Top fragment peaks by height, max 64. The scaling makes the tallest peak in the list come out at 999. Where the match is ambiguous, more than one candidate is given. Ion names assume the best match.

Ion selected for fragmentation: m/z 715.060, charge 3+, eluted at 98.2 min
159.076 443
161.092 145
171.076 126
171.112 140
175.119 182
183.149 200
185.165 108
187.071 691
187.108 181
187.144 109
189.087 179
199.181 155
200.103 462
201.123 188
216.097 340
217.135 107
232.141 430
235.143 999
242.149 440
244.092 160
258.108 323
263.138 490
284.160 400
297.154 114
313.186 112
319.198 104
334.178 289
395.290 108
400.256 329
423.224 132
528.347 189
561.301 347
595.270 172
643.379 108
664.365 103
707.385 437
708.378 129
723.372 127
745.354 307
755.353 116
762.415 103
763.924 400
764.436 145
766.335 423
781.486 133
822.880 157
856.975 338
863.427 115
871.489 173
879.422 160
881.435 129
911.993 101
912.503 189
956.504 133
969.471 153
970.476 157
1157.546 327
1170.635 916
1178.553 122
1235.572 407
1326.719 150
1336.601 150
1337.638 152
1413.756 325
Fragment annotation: y11 at 1170.635, y14^2+ at 707.385, y15^2+ at 763.924, b3-H2O at 284.160, y17^2+ at 856.975, y4 at 400.256, y14 at 1413.756, y5 at 528.347, y18-H2O^2+ M+1 at 912.503, b2 at 189.087, y8 at 871.489, y13 at 1326.719, a2 at 161.092, b2-H2O at 171.076, y6-H2O^2+ at 313.186, y6 at 643.379, y18-H2O^2+ at 911.993
Putative peptide: STLQSVISGVGELDLDKGPVK at M+1
Match confidence: probable
Lower-ranked matches: none in contention
Chemical formula: C93H160N24O33 | Theoretical neutral mass: 2141.1580 Da | Backbone bonds with an ion: 10 of 20 | Protein: Centrosomal protein of 41 kDa (CEP41, Q9BYV8) | Species: Homo sapiens | Order taken from the database: S1-T2, L3-Q4, S5-V6, G9-V10, G11-L13, D14-L15, G18-K21

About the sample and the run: Species: Homo sapiens. Recorded for this sample: material: cultured cells; fraction: HILIC fraction 13. Peptides were produced with trypsin as the protease. Fragmented using HCD.